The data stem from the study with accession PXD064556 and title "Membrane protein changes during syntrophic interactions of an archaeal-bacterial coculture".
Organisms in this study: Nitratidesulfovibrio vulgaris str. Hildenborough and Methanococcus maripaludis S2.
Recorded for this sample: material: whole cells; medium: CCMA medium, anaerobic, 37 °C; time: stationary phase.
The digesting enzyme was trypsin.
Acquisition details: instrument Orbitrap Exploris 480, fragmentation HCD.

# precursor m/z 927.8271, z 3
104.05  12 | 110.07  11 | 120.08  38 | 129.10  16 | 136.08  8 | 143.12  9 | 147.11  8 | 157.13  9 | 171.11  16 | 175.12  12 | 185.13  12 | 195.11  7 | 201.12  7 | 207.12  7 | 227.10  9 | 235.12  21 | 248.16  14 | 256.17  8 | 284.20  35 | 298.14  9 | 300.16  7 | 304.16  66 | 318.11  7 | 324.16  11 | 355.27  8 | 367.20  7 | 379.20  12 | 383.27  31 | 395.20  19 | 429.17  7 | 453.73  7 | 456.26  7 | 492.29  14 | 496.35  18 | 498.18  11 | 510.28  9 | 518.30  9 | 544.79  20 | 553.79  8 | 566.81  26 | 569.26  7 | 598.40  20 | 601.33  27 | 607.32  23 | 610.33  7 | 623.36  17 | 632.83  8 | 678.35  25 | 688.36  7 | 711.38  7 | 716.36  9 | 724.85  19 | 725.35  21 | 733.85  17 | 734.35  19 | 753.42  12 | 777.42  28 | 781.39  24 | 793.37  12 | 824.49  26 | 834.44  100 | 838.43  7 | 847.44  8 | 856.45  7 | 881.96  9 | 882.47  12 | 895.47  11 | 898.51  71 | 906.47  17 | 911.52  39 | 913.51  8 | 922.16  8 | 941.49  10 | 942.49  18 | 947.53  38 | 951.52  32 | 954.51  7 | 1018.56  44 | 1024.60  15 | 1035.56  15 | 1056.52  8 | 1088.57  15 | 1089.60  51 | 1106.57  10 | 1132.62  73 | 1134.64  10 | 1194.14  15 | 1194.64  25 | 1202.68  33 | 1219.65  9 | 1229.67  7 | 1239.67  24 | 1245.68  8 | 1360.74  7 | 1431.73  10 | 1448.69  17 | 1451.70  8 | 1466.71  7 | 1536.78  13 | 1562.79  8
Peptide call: AVLVLGHM(ox)NPDTDSIIAAIGVADLMTK
Reliability: 99%
Modifications: oxidation on M8; Elemental formula: C121H205N31O39S2; Calculated monoisotopic mass: 2780.4452 Da; Precursor mass error: +5.1 ppm; Backbone bonds with an ion: 19 of 26; Organism: Nitratidesulfovibrio vulgaris; Order taken from the database: A1-V2, G6-N9, P10-T12, D13-S14
Peak annotations:
y8 834.44
y5 2+ 304.16
y11 1089.60
y10 1018.56
y9 947.53
b3 284.20
y12 1202.68
b9 951.52
b4 383.27
y7 777.42
y6 678.35
b15-H2O 2+ 781.39
y5 607.32
b14-NH3 2+ 725.35
b14-H2O 2+ 724.85
b14 2+ iso1 734.35
b5 496.35
b14 2+ 733.85
b14-H2O 1448.69
y1-H2O 129.10
b2 171.11
y2 248.16
y4 492.29
b17 2+ 882.47
y3 379.20
immonium M 104.05
int IA 185.13
immonium H 110.07
a2 143.12
int IA-CO 157.13
b12 2+ 632.83
int IAA 256.17
a4 355.27
y1 147.11
parent-NH3 3+ 922.16
int PDTD 429.17
int ADL 300.16
b16-NH3 2+ 838.43
b14 1466.71
int SI 201.12